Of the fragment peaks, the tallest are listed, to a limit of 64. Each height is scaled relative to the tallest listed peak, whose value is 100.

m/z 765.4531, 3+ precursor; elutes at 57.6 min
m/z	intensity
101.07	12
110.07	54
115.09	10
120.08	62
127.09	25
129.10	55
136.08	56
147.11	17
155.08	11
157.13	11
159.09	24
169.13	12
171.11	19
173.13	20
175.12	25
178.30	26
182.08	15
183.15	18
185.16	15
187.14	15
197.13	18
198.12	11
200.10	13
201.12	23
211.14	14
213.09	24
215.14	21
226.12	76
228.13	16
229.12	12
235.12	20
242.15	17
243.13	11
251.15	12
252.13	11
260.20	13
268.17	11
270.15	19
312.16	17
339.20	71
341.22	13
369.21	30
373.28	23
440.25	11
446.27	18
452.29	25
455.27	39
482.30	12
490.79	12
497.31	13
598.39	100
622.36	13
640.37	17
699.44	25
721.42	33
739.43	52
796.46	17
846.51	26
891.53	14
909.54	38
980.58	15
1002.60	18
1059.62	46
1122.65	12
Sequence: ELKPTAVIGAAAIGGVFTPQLLK
Estimated confidence: 98%
Alternatives: none close
Elemental formula: C107H180N26O29 | Calculated monoisotopic mass: 2293.3410 Da | Precursor error: -1.5 ppm | Source protein: Malic enzyme (O3P69_009374, A0AAW0SV84) | Residues: 406-428 | Protein's organism: Scylla paramamosain | Stretches of unproven order: E1-L2, K3-A6, I8-G9, G15-V16, P19-Q20
Peaks accounted for: y1 = 147.11, y2 = 260.20, y3 = 373.28, y3^2 = 187.14, y5 = 598.39, y6 = 699.44, y7 = 846.51, y9 = 1002.60, y10 = 1059.62, b2 = 243.13, b6 = 640.37, b7 = 739.43, b9 = 909.54, b9^2 = 455.27, b10 = 980.58, b10^2 = 490.79, b12 = 1122.65, y1-H2O = 129.10, y6-H2O^2 = 341.22, b6-H2O = 622.36, b7-H2O = 721.42, b9-H2O = 891.53, b9-H2O^2 = 446.27, a2 = 215.14, internal AV = 171.11, internal PQ-CO = 198.12, internal GAA = 200.10, internal PQ = 226.12, internal IGG = 228.13, internal QL = 242.15, internal PTA-H2O = 252.13, internal PTA = 270.15, internal PQL = 339.20, internal PTAV = 369.21, internal TPQL = 440.25, internal PQLL = 452.29, internal PTAVI = 482.30, imm. Q = 101.07, imm. F = 120.08

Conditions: In terms of species, the sample is from Scylla paramamosain. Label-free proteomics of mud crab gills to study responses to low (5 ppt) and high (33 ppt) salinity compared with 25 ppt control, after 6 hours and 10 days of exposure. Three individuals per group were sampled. The protease used was trypsin. Instrument: Orbitrap Fusion Lumos (fragmentation by HCD).